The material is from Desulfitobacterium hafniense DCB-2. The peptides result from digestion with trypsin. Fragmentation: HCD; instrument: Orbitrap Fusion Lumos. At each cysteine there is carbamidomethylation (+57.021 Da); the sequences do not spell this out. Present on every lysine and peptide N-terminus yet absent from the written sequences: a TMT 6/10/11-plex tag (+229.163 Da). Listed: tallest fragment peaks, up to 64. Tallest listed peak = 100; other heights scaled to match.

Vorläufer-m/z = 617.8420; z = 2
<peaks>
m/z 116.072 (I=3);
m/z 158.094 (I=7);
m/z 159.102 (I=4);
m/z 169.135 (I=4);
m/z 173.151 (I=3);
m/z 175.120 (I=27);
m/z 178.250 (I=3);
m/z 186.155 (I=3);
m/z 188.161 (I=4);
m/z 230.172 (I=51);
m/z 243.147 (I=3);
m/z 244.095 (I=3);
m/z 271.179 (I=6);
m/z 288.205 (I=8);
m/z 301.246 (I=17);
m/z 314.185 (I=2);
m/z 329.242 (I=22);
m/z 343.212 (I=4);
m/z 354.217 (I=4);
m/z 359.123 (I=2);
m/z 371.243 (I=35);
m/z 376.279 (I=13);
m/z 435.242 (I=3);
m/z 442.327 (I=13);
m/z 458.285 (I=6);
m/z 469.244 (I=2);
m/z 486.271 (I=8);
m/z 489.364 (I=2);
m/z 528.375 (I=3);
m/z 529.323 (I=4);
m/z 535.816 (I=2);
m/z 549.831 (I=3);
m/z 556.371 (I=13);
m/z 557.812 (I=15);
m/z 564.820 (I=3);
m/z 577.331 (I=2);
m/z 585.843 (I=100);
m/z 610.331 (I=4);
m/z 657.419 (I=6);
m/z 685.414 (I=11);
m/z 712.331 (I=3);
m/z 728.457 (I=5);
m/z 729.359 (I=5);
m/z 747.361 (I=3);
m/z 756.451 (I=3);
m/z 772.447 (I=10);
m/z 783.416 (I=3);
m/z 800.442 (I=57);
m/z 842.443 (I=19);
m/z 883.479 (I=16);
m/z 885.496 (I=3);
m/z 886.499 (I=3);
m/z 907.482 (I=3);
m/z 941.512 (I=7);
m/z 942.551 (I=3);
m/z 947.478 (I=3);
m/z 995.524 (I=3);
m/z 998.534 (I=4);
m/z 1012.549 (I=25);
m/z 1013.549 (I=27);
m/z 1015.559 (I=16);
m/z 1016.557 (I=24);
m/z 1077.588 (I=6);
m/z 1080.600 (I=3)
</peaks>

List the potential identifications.
VLNEDM[Oxidation]IR
Assignment confidence: confident, 99%
Competing matches: n/a

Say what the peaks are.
[(158.094, "y1-17"), (175.120, "y1"), (230.172, "intact tag"), (271.179, "y2-17"), (288.205, "y2"), (301.246, "a1"), (329.242, "b1"), (359.123, "internal NED"), (371.243, "y3-64"), (435.242, "y3"), (442.327, "b2"), (486.271, "y4-64"), (528.375, "a3"), (556.371, "b3"), (585.843, "precursor-64^2"), (657.419, "a4"), (685.414, "b4"), (729.359, "y6-64"), (772.447, "a5"), (783.416, "b5-17"), (800.442, "b5"), (842.443, "y7-64"), (883.479, "b6-64"), (947.478, "b6")]